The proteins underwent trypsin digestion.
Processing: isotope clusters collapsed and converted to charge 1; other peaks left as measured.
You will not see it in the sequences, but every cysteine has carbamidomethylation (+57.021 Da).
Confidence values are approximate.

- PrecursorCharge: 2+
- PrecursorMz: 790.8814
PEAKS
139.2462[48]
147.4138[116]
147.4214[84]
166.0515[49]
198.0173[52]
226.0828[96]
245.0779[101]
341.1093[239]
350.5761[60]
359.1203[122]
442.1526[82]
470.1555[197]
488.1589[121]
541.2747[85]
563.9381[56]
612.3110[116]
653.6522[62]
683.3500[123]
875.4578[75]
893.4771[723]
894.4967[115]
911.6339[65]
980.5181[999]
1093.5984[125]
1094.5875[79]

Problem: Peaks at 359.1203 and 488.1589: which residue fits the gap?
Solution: The gap is 129.0386, which matches glutamate (E), residue mass 129.0426.

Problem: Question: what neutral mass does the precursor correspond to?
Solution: That works out to 1579.748 Da: (m/z − 1.00728) × 2.

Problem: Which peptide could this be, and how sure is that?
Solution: ENDEISPLAAHEGAK [99%]

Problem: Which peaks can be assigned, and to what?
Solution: 980.5181 -> y10+, 893.4771 -> y9+, 341.1093 -> b3-H2O+, 470.1555 -> b4-H2O+, 1093.5984 -> y11+, 683.3500 -> y7+, 359.1203 -> b3+, 488.1589 -> b4+, 612.3110 -> y6+, 245.0779 -> internal DE, 226.0828 -> b2-H2O+, 541.2747 -> y5+

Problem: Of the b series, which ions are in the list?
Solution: b3 and b4.

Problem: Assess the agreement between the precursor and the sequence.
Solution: Compared with the calculated m/z (790.8812), the error amounts to +0.3 ppm.

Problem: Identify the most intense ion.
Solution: m/z 980.5181 corresponds to y10+, i.e. the last 10 residues (SPLAAHEGAK), charge 1+.

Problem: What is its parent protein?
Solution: 1-phosphatidylinositol 4-kinase (LOC113493356, A0A7E5VFN8, Trichoplusia ni), residues 1282 to 1296; the same sequence is also encoded elsewhere (other genes: 1).